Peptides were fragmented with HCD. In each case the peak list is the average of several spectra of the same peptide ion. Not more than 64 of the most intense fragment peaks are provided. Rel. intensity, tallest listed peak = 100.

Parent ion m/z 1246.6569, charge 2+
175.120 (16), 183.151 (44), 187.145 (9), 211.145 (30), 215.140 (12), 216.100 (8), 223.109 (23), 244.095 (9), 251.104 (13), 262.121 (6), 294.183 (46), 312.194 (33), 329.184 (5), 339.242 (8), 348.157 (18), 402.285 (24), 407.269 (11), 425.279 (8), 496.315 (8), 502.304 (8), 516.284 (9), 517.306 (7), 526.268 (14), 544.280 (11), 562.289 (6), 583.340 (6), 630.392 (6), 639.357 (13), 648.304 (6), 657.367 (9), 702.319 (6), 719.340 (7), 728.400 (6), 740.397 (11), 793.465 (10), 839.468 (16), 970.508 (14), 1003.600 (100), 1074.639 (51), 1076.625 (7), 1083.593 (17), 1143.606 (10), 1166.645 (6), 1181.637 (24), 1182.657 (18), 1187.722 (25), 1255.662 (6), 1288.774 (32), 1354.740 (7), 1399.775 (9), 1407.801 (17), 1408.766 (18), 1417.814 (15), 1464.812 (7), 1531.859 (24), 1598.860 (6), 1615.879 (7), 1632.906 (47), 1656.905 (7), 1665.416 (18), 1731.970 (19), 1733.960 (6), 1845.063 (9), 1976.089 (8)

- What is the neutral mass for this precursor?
  Computed: 2491.299 Da. Method: (m/z − 1.00728) × 2.

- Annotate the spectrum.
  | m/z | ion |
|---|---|
| 1003.600 | y8 |
| 1074.639 | y9 |
| 1632.906 | y14 |
| 1288.774 | y11 |
| 1187.722 | y10 |
| 402.285 | y3 |
| 1531.859 | y13 |
| 1731.970 | y15 |
| 175.120 | y1 |
| 1417.814 | y12 |
| 793.465 | y6 |
| 1845.063 | y16 |
| 1615.879 | y14-17 |
| 630.392 | y5 |

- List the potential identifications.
  1. SGEQVM[+15.9949]LVTNETLAPLYLDKVR, 0.99